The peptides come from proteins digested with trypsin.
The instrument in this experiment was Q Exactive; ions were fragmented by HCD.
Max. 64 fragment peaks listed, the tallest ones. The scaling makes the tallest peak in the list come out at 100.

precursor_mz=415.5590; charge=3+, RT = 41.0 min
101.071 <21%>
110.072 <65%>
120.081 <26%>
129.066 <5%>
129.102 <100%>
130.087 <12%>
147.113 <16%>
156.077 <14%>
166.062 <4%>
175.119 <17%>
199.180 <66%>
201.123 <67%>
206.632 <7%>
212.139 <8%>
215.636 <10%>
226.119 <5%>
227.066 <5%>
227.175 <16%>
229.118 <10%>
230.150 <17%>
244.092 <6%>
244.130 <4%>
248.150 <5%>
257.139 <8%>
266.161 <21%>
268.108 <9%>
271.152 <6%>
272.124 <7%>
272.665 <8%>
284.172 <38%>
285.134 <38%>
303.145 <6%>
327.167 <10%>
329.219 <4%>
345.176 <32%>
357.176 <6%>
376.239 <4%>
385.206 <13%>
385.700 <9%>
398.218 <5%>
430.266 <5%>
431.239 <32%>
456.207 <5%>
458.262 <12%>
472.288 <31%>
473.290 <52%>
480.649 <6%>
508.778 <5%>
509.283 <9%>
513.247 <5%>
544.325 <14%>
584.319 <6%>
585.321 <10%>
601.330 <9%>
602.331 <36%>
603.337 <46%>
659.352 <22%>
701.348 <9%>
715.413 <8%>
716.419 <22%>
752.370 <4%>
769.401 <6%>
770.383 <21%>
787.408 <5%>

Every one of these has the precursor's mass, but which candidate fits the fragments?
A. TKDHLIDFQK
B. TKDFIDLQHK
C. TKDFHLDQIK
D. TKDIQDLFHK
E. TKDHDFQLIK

D, that is, TKDIQDLFHK.

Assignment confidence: high
Peak identities:
| m/z | ion |
|---|---|
| 147.113 | y1 |
| 284.172 | y2 |
| 431.239 | y3 |
| 544.325 | y4 |
| 272.665 | y4++ |
| 659.352 | y5 |
| 787.408 | y6 |
| 230.150 | b2 |
| 345.176 | b3 |
| 458.262 | b4 |
| 701.348 | b6 |
| 129.102 | y1-H2O |
| 130.087 | y1-NH3 |
| 266.161 | y2-H2O |
| 769.401 | y6-H2O |
| 770.383 | y6-NH3 |
| 385.206 | y6-H2O++ |
| 385.700 | y6-NH3++ |
| 212.139 | b2-H2O |
| 327.167 | b3-H2O |
| 430.266 | a4 |
| 357.176 | int. DIQ |
| 398.218 | int. LFH |
| 513.247 | int. DLFH |
| 101.071 | imm. Q |
| 110.072 | imm. H |
| 120.081 | imm. F |